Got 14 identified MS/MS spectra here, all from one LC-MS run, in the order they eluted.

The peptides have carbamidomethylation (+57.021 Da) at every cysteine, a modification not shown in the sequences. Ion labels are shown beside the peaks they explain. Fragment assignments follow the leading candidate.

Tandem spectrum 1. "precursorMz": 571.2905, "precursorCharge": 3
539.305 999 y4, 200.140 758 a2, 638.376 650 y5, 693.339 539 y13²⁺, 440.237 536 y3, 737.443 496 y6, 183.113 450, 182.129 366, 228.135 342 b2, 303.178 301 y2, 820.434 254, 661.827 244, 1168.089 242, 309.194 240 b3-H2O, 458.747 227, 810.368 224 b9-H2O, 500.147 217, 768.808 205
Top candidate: QVVTGGNDGM(+15.99)VVVHQR (confidence 0.90)
Protein's organism: Hypsibius exemplaris
Measured neutral mass: 1710.850 Da
Residues whose order the peaks leave open: Q1-V2, T4-M10, Q15-R16

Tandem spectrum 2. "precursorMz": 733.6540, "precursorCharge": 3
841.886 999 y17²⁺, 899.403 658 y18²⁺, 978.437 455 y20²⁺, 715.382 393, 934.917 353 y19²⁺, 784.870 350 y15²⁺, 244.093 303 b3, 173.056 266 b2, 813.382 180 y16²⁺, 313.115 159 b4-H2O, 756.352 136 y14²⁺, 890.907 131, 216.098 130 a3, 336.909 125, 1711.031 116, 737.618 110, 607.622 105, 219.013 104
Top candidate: DGASADGGGGGYNSNAEAGYRPR (confidence 0.90)
Protein's organism: Hypsibius exemplaris
Measured neutral mass: 2197.940 Da
Residues whose order the peaks leave open: D1-G2, G10-R23

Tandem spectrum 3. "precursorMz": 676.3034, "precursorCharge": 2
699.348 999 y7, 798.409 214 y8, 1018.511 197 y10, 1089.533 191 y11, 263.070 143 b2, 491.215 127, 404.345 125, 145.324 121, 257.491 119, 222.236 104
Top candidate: DM(+15.99)AGYVPPEGSGR (confidence 0.90)
Protein's organism: Hypsibius exemplaris
Measured neutral mass: 1350.592 Da
Residues whose order the peaks leave open: D1-M2, G4-Y5, P7-R13

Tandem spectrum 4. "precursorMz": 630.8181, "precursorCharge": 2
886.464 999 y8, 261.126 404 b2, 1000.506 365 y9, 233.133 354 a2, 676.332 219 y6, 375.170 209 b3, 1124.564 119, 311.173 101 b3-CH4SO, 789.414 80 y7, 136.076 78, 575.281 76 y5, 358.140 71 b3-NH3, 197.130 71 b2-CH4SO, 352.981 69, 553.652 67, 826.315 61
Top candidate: M(+15.99)LNPITAEEAR (confidence 0.99)
Protein's organism: Hypsibius exemplaris
Measured neutral mass: 1259.622 Da
Residues whose order the peaks leave open: M1-L2, A7-R11

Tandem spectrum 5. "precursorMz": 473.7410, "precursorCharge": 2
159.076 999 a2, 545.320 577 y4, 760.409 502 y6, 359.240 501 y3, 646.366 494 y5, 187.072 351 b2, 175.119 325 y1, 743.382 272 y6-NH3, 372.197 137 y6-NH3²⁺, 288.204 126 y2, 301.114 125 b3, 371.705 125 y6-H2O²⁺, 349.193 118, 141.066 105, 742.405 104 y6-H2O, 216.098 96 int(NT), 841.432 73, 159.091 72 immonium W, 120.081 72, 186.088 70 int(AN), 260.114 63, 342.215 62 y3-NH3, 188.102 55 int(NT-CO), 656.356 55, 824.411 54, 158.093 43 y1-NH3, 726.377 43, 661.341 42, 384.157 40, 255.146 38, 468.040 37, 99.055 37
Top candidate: DANTWAIR (confidence 0.99)
Protein's organism: Hypsibius exemplaris
Measured neutral mass: 945.467 Da
Residues whose order the peaks leave open: D1-A2

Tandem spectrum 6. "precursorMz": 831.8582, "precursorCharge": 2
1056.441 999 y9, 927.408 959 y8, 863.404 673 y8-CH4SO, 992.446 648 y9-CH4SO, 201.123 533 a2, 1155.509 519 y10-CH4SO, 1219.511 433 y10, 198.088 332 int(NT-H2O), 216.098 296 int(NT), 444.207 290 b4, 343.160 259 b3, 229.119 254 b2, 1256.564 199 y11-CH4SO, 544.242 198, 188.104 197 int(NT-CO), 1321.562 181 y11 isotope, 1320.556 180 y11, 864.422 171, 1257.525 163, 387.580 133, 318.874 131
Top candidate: DINTYEGGM(+15.99)EQFSR (confidence 0.90)
Protein's organism: Hypsibius exemplaris
Measured neutral mass: 1661.702 Da
Residues whose order the peaks leave open: D1-I2, G7-R14

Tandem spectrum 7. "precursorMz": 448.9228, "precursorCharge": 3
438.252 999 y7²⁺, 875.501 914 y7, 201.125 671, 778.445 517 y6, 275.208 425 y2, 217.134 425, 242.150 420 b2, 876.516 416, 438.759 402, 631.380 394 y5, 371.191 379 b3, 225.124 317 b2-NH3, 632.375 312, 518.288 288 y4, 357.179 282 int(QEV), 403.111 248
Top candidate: LQEVPFLQDKK (confidence 0.99)
Protein's organism: Hypsibius exemplaris
Measured neutral mass: 1343.747 Da
Residues whose order the peaks leave open: L1-Q2, Q8-D9

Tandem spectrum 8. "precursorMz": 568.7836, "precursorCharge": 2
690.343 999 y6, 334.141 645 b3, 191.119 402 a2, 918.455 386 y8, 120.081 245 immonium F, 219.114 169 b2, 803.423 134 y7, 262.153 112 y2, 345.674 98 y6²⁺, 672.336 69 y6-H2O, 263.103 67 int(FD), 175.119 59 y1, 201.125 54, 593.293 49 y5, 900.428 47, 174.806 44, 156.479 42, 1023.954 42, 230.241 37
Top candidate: AFDLPTTESR (confidence 0.99)
Protein's organism: Hypsibius exemplaris
Measured neutral mass: 1135.553 Da
Residues whose order the peaks leave open: A1-F2, T6-E8

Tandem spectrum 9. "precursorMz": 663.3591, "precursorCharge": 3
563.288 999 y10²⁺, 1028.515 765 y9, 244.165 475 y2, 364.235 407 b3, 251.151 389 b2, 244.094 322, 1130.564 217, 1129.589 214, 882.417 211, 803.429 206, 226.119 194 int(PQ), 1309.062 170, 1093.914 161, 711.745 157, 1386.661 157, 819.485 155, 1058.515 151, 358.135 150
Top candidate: LHIIEVGTPPQGNQPYPK (confidence 0.90)
Protein's organism: Hypsibius exemplaris
Measured neutral mass: 1987.055 Da
Residues whose order the peaks leave open: L1-H2, I4-T8, P10-Y16, P17-K18

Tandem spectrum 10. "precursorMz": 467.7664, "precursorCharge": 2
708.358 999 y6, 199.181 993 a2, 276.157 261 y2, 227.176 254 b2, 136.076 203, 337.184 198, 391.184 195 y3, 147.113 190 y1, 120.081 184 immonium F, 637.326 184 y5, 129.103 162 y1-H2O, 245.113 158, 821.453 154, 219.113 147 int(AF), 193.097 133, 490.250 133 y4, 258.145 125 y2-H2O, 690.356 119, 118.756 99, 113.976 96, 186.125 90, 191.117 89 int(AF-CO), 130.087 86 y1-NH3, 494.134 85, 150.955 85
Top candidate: LIAFVDEK (confidence 0.99)
Measured neutral mass: 933.518 Da
Residues whose order the peaks leave open: none

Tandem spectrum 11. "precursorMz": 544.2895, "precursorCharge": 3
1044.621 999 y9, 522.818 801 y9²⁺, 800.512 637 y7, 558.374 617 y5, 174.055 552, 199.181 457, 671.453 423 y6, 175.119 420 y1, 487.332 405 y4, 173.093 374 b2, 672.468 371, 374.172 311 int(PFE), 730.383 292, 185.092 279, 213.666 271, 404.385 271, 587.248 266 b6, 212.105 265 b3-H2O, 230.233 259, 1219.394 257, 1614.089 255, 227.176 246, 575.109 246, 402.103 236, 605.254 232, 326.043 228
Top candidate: ATGNQDPFEIAAIKR (confidence 0.99)
Protein's organism: Hypsibius exemplaris
Measured neutral mass: 1629.847 Da
Residues whose order the peaks leave open: A1-T2, G3-D6, P7-F8, A12-K14

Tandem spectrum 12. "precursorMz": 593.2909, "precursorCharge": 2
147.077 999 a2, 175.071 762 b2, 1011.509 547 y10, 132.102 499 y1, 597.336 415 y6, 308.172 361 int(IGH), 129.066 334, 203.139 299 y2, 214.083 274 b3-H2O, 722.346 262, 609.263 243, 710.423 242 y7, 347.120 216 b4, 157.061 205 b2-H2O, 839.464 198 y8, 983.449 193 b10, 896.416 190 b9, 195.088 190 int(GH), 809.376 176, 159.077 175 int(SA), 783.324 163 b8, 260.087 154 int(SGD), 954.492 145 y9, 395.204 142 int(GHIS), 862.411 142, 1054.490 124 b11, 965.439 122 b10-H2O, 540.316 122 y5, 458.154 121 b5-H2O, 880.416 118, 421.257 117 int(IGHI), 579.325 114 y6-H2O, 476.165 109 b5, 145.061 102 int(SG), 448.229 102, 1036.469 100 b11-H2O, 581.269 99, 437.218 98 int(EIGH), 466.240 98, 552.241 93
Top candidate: SSGDEIGHISAL (confidence 0.99)
Protein's organism: Hypsibius exemplaris
Measured neutral mass: 1184.567 Da
Residues whose order the peaks leave open: none

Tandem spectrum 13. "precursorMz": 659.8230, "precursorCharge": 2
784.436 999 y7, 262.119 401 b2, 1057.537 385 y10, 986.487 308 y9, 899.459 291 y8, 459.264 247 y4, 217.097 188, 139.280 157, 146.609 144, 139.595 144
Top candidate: FNASDPLDVNAR (confidence 0.90)
Protein's organism: Hypsibius exemplaris
Measured neutral mass: 1317.631 Da
Residues whose order the peaks leave open: F1-N2, P6-D8, V9-R12

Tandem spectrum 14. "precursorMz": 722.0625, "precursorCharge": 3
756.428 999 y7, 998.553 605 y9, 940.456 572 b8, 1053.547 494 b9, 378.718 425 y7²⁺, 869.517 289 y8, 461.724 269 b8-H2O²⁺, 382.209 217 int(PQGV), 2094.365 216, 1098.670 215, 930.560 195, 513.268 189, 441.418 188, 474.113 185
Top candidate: VQIEHVSM(+15.99)IIELPQGVVEK (confidence 0.90)
Protein's organism: Hypsibius exemplaris
Measured neutral mass: 2163.166 Da
Residues whose order the peaks leave open: V1-M8, P13-K19

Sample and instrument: Organisms in this study: Ramazzottius varieornatus and Hypsibius exemplaris. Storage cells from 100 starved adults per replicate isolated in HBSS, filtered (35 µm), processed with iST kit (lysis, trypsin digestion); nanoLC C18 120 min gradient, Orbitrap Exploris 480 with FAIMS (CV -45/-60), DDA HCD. The sample: material: storage cells; treatment: starved 48 h. Digested with trypsin. Mass spectrometer: Orbitrap Exploris 480. Fragmentation method: HCD.